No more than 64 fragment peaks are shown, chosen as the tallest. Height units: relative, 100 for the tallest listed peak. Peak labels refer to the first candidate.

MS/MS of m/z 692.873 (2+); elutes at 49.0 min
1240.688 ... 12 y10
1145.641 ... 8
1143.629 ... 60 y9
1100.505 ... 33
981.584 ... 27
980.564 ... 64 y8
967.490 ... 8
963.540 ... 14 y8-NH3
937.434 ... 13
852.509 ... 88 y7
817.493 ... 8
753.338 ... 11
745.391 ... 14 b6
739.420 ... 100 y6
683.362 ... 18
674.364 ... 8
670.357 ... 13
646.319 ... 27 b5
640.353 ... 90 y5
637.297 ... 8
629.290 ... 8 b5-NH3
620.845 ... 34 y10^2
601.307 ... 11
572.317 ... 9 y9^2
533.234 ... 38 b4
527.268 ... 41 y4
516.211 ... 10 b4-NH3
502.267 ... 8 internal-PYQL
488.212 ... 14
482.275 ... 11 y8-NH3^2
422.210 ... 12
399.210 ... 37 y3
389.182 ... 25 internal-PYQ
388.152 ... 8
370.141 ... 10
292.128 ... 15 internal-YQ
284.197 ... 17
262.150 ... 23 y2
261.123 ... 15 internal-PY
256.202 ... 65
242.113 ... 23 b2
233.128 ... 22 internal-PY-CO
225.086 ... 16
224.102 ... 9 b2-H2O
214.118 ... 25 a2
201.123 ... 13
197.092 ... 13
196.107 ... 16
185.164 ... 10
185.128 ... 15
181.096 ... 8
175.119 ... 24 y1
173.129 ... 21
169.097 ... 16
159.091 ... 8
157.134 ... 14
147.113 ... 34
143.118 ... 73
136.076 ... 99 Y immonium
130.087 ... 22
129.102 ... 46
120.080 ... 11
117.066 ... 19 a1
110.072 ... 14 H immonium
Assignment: [Carbamidomethyl]-SPYQLVLQHSR (confidence 75%)

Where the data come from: This sample is of Homo sapiens origin. The sample: strain: LN308 glioblastoma cell line; material: conditioned medium (secretome); medium: serum-free DMEM; extract: ethanol-precipitated proteins, tryptic digest. Proteins were proteolysed with trypsin. Instrument: Q Exactive (fragmentation by HCD).